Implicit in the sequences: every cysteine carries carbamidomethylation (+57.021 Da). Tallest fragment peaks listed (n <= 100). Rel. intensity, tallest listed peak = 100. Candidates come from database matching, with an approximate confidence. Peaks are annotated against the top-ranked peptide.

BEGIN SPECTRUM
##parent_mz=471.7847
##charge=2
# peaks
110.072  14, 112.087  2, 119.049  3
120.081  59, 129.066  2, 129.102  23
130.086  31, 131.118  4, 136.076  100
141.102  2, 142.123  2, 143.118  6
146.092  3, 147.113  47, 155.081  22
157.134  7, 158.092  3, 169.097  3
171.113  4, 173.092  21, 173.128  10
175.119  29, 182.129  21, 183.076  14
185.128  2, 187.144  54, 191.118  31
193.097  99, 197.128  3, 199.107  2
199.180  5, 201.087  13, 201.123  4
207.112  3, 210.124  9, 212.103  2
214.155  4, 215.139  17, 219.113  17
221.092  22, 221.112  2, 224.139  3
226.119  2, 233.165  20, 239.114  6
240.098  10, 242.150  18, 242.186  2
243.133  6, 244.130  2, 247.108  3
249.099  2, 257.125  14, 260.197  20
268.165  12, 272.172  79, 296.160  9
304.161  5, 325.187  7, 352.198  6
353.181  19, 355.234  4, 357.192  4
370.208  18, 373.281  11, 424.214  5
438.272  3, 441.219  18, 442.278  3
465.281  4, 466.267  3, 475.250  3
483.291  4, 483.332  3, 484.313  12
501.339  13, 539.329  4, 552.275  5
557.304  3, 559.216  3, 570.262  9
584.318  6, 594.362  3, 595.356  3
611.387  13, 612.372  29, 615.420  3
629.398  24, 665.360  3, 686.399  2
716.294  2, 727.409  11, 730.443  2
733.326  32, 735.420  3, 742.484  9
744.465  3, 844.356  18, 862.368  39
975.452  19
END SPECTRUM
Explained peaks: 147.113 y1 +K; 260.197 y2 +I; 373.281 y3 +L; 501.339 y4 +Q; 629.398 y5 +Q; 742.484 y6 +I; 201.087 b2 +EA; 129.102 y1-H2O; 130.086 y1-NH3; 242.186 y2-H2O; 483.332 y4-H2O; 484.313 y4-NH3; 612.372 y5-NH3; 183.076 b2-H2O; 296.160 b3-H2O; 552.275 b5-H2O; 665.360 b6-H2O; 173.092 a2; 355.234 int(QLI); 370.208 int(IQQ); 483.291 int(IQQL)
Match: EAIQQLIK, very high, 99%
Precursor mass error: +0.3 ppm; Bonds covered: 6 of 7; Precursor neutral mass: 941.555 Da

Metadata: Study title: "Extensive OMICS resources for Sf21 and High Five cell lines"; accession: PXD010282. Organisms in this study: Spodoptera frugiperda and Trichoplusia ni. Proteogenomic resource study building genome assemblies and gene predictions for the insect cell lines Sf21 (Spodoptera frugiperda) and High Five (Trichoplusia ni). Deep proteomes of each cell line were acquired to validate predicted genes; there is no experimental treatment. Sample details: strain: Sf21; material: cells; extract: tryptic peptides, high pH reversed-phase prefractionated; method: MaxQuant Andromeda peak list, HCD FTMS. Enzyme: trypsin. These are deconvoluted peaks, so an ion of higher charge, the precursor included, can appear at its 1+ m/z.